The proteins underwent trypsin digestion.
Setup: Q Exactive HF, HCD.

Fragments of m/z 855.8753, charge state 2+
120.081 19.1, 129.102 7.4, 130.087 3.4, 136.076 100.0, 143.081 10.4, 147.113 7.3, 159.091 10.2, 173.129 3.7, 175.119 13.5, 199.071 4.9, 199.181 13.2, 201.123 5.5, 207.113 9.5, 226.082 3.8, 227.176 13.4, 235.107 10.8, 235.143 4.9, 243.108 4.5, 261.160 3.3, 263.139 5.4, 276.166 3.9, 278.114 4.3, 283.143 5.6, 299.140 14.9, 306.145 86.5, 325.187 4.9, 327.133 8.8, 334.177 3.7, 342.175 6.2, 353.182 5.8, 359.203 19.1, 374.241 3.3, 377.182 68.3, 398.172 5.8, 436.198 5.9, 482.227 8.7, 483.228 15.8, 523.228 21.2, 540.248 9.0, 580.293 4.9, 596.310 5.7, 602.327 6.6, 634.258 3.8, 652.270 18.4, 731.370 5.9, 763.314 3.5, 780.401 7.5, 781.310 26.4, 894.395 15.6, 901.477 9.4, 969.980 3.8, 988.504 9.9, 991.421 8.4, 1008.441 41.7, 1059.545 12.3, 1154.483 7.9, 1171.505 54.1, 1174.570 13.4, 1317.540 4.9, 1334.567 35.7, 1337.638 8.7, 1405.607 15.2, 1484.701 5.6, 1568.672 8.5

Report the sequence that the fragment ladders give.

Precursor neutral mass is 1709.736 Da (m/z 855.8753, charge state 2+).

Take water plus a proton (19.018) as the start and read the y series from the C-terminus:
y1 175.119: +156.101 = R
y2 276.166: +101.047 = T
y3 436.198: +160.032 = C(+57.02)
y4 523.228: +87.030 = S
y5 652.270: +129.042 = E
y6 781.310: +129.040 = E
y7 894.395: +113.085 = L/I
y8 1008.441: +114.046 = N
y9 1171.505: +163.064 = Y
y10 1334.567: +163.062 = Y
y11 1405.607: +71.040 = A
y12 1568.672: +163.065 = Y
What is left from the last y ion to MH+: 142.07 = maybe A + A

Here is the b series, read from the N-terminus and starting from a proton (1.007):
b? 143.081: +142.074 = maybe A + A
b? 306.145: +163.064 = Y
b? 377.182: +71.037 = A
b? 540.248: +163.066 = Y

Together the steps give [142.074]YAYYNLEESC[+57.0215]TR, with each open stretch written as its mass. I and L are not distinguished.

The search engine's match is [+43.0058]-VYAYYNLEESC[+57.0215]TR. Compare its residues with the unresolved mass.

The gap of 142.074 is [+43.0058]-V, calculated 142.074.
The peptide's calculated mass is 1709.736 Da.

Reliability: 0.90
Assignments: 175.119 [y1 +R]; 276.166 [y2 +T]; 436.198 [y3 +C[+57.0215]]; 523.228 [y4 +S]; 652.270 [y5 +E]; 781.310 [y6 +E]; 894.395 [y7 +L]; 1008.441 [y8 +N]; 1171.505 [y9 +Y]; 1334.567 [y10 +Y]; 1405.607 [y11 +A]; 1568.672 [y12 +Y]; 143.081 [b1 +[+43.0058]-V]; 306.145 [b2 +Y]; 377.182 [b3 +A]; 540.248 [b4 +Y]; 634.258 [y5-H2O]; 991.421 [y8-NH3]; 1154.483 [y9-NH3]; 1317.540 [y10-NH3]; 207.113 [internal YA-CO]; 235.107 [internal YA]; 278.114 [internal YN]; 299.140 [internal YY-CO]; 327.133 [internal YY]; 398.172 [internal YAY]; 136.076 [Y immonium]